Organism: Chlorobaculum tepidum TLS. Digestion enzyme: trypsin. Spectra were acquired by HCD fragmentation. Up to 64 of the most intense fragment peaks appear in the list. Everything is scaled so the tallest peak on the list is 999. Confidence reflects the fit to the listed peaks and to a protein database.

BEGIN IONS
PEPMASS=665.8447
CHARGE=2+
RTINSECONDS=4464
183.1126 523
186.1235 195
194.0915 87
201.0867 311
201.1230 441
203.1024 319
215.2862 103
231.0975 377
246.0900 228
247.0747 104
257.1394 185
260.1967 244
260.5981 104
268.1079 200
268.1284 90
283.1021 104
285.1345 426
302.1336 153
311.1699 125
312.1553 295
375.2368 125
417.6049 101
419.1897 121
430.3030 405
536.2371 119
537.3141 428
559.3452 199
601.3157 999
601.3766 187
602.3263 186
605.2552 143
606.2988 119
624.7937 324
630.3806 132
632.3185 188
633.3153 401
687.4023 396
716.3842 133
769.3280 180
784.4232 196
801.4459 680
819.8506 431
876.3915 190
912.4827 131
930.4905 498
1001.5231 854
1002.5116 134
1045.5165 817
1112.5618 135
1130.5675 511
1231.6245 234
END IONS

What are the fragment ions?
  260.1967 y2 +IK
  430.3030 y4 +GL
  559.3452 y5 +E
  630.3806 y6 +A
  687.4023 y7 +G
  801.4459 y8 +N
  930.4905 y9 +E
  1001.5231 y10 +A
  1130.5675 y11 +E
  1231.6245 y12 +T
  201.1230 b2 +VT
  784.4232 y8-NH3
  912.4827 y9-H2O
  1112.5618 y11-H2O
  183.1126 b2-H2O
  312.1553 b3-H2O
  201.0867 internal-EA
  203.1024 internal-TE-CO
  231.0975 internal-TE
  302.1336 internal-TEA

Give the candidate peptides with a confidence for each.
VTEAENGAEGLIK
Match confidence: 0.99

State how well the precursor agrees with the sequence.
Theoretical m/z 665.8461; mass error -2.1 ppm.